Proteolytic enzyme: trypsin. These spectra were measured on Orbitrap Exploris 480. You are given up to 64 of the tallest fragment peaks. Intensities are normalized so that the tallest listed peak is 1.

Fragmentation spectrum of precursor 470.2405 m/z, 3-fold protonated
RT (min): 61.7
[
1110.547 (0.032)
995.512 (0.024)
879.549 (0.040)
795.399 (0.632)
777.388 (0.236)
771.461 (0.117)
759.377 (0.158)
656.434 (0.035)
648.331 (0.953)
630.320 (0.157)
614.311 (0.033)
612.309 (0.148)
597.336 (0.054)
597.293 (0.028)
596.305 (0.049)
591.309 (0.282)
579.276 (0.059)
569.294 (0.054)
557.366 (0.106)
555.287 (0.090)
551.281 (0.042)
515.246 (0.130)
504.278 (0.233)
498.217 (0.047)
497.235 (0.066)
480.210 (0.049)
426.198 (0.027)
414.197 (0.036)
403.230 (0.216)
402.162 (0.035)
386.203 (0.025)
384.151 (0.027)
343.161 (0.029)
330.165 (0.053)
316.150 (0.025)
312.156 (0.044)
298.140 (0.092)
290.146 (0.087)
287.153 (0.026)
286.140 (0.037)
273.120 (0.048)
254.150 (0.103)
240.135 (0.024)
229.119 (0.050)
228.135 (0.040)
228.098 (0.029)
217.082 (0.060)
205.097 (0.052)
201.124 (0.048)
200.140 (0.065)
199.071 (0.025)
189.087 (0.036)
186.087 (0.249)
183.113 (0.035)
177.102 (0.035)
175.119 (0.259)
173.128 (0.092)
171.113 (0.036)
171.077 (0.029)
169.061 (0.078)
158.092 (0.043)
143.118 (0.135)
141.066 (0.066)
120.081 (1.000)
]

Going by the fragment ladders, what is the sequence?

The precursor m/z of 470.2405 at charge 3+ translates to a neutral mass of 1407.700 Da.

From the C-terminus, the y series, with water plus one proton (19.018) as its origin:
y1 175.119: +156.101 = R
y2 290.146: +115.027 = D
y3 403.230: +113.084 = L/I
y4 504.278: +101.048 = T
y5 591.309: +87.031 = S
y6 648.331: +57.022 = G
y7 795.399: +147.068 = F
y9 995.512: +200.113 = a gap that could be L/I + S, or T + V
y10 1110.547: +115.035 = D
From the end of the y ladder to the whole peptide (MH+): 298.16 = an unassigned stretch

Starting from a proton (1.007), the b series reads from the N-terminus:
b2 186.087: +185.080 = a gap that could be A + N, or G + Q
b4 414.197: +228.110 = a gap that could be D + L/I, or E + V, or M + P
b5 515.246: +101.049 = T
b6 614.311: +99.065 = V

b 186.087 plus y 1110.547 differs from the neutral mass plus two protons by 113.08 = L/I

So far the sequence reads <185.080>LDTVFGSTLDR, with masses in place of the unread parts. L is written for L/I.

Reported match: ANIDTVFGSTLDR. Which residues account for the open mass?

185.080: AN, 185.080 by calculation
Total: 1407.699 Da calculated, 1407.700 Da from the precursor.

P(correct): 0.99
Identified fragments: y1 175.119; y2 290.146; y3 403.230; y4 504.278; y5 591.309; y6 648.331; y7 795.399; y9 995.512; y10 1110.547; b2 186.087; b4 414.197; b5 515.246; b6 614.311; y2-NH3 273.120; y3-NH3 386.203; y5-H2O^2 287.153; y6-H2O 630.320; y7-H2O 777.388; b2-NH3 169.061; b5-H2O 497.235; b5-NH3 498.217; b6-H2O 596.305; b6-NH3 597.293; a2 158.092; int ST-H2O 171.077; int TV-CO 173.128; int FG-CO 177.102; int TV-H2O 183.113; int ST 189.087; int DT-H2O 199.071; int NI-CO 200.140; int TV 201.124; int FG 205.097; int DT 217.082; int NI 228.135; int ID 229.119; int DTV-H2O 298.140; int IDT-H2O 312.156; int DTV 316.150; int IDT 330.165; int NID 343.161; Imm-F 120.081